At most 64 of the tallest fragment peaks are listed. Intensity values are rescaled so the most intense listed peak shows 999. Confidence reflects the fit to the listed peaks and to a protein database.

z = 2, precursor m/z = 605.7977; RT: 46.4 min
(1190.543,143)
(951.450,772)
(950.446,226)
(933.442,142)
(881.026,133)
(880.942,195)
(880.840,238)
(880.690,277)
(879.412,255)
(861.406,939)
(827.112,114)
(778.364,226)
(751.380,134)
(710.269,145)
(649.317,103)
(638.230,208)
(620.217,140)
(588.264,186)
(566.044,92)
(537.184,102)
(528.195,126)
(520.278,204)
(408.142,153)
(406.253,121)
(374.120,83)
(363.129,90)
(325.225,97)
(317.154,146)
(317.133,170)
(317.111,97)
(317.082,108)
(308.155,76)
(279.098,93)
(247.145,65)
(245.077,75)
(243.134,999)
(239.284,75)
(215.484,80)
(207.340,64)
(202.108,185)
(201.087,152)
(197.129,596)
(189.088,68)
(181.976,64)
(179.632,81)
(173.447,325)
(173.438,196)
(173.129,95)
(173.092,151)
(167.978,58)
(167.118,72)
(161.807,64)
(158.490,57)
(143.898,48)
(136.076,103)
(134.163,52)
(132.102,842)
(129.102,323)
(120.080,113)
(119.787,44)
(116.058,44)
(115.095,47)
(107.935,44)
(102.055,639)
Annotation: y1 +L = 132.102; b4 = 520.278; b5 +E = 649.317; b6 +E = 778.364; b7 +T = 879.412; b8 +A = 950.446; y2-H2O = 243.134; b7-H2O = 861.406; int DEE = 374.120; int YDE = 408.142; int YDEE = 537.184; imm E = 102.055; imm Y = 136.076
Candidates, best first: {"KIYDEETAEL": "99%"}
Modifications: none | Precursor error: +3.6 ppm | Share of listed intensity explained: 40% | Source protein: LON peptidase N-terminal domain and RING finger protein 1 (LONRF1, Q17RB8) | Organism: Homo sapiens | Order not fixed by the main ion series: K1-D4

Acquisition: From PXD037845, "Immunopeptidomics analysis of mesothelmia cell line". Species sampled: Homo sapiens. HLA class I immunopeptidome of a patient-derived epithelioid mesothelioma cell line, explored to find candidate tumor antigens (cancer testis antigens, endogenous retrovirus-derived and modified peptides) for vaccines. HLA-I peptides were immunoprecipitated from one cell line and fractionated into 10 pooled RP-HPLC fractions, each analysed by LC-MS/MS. The spectra come from peptides that were not subjected to protease digestion. Acquisition instrument: Orbitrap Fusion.